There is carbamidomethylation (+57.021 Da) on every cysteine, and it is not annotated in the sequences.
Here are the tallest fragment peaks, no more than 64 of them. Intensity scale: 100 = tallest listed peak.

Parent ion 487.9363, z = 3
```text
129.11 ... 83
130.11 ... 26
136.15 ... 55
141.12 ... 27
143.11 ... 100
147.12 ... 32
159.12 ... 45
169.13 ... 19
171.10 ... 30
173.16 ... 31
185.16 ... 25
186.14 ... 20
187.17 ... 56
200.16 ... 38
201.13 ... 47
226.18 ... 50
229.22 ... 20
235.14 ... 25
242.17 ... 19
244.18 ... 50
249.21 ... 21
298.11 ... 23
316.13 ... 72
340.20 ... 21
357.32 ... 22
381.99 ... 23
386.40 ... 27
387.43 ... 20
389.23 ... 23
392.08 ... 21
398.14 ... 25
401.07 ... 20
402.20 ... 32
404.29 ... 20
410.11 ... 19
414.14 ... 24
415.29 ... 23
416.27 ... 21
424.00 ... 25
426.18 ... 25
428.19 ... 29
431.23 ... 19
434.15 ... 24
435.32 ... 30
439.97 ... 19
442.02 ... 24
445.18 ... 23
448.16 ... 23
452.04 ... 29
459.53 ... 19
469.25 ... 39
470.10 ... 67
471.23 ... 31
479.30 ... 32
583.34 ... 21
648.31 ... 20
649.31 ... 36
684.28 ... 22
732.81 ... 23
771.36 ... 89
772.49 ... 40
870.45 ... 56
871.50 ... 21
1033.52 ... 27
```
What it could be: {"ISDLYVSTNPKPK": "very strong"}
Molecular formula: C66H108N16O21
Precursor mass error: -0.3 ppm
Explained intensity: 42%
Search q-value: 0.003
Taxon: Plasmodium berghei
Observed mass: 1460.787 Da
Identified fragments:
```text
129.11 ... 83 y1-H2O
130.11 ... 26 ?
136.15 ... 55 imm. Y
141.12 ... 27 ?
143.11 ... 100 ?
147.12 ... 32 y1
159.12 ... 45 ?
169.13 ... 19 ?
171.10 ... 30 ?
173.16 ... 31 a2
185.16 ... 25 ?
186.14 ... 20 ?
187.17 ... 56 ?
200.16 ... 38 ?
201.13 ... 47 b2
226.18 ... 50 y2-H2O
229.22 ... 20 ?
235.14 ... 25 y4^2
242.17 ... 19 ?
244.18 ... 50 y2
249.21 ... 21 ?
298.11 ... 23 b3-H2O
316.13 ... 72 b3
340.20 ... 21 ?
357.32 ... 22 ?
381.99 ... 23 ?
386.40 ... 27 y7^2
387.43 ... 20 ?
389.23 ... 23 ?
392.08 ... 21 ?
398.14 ... 25 ?
401.07 ... 20 ?
402.20 ... 32 ?
404.29 ... 20 ?
410.11 ... 19 ?
414.14 ... 24 ?
415.29 ... 23 ?
416.27 ... 21 ?
424.00 ... 25 ?
426.18 ... 25 ?
428.19 ... 29 ?
431.23 ... 19 b8-H2O^2
434.15 ... 24 ?
435.32 ... 30 ?
439.97 ... 19 ?
442.02 ... 24 ?
445.18 ... 23 ?
448.16 ... 23 ?
452.04 ... 29 ?
459.53 ... 19 ?
469.25 ... 39 y4
470.10 ... 67 ?
471.23 ... 31 ?
479.30 ... 32 ?
583.34 ... 21 y5
648.31 ... 20 ?
649.31 ... 36 b12-H2O^2
684.28 ... 22 y6
732.81 ... 23 ?
771.36 ... 89 y7
772.49 ... 40 y7+i
870.45 ... 56 y8
871.50 ... 21 y8+i
1033.52 ... 27 y9
```

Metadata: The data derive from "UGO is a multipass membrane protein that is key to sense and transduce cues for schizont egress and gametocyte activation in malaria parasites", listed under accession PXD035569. Source organism: Plasmodium berghei ANKA. Sample details: strain: ANKA; material: purified gametocytes; extract: co-immunoprecipitation, on-bead trypsin digest. Proteins were cut into peptides with trypsin. The spectra were recorded on Orbitrap Fusion Lumos. Expect fragment mass errors of up to 0.5 m/z.